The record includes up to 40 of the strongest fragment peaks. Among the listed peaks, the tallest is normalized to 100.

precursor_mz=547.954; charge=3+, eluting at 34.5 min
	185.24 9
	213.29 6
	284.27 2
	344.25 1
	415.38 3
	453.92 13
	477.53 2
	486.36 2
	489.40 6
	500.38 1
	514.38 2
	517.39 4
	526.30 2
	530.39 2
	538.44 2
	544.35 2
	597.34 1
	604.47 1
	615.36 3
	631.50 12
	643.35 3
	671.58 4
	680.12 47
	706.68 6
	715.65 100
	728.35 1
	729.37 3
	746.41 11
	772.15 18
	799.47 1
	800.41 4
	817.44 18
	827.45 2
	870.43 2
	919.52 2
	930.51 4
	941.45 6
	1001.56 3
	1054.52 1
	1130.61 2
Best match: VIAPWREWDLNSR
Conf.: 0.99
Close rivals: none found
PTMs: none | Calculated monoisotopic mass: 1640.8423 Da | Intensity explained: 67% | Measured neutral mass: 1640.840 Da
Matched peaks: a2 185.24 | b2 213.29 | y10+++ 453.92 | y4 489.40 | y9++ 631.50 | y10++ 680.12 | y11++ 715.65 | y12++ 772.15 | y7 919.52

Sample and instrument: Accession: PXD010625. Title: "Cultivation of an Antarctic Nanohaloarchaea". The sample: run type: fraction series; organism: Candidatus Nanohaloarchaeum antarcticus with Halorubrum lacusprofundi (enrichment co-culture); material: cells (whole cell protein extract); extract: SDS-PAGE gel slice, in-gel trypsin digest; fraction: gel slice below 52 kDa. The peptides result from digestion with trypsin. Instrument: Orbitrap Fusion Lumos. Fragment m/z values are accurate only to about 0.5.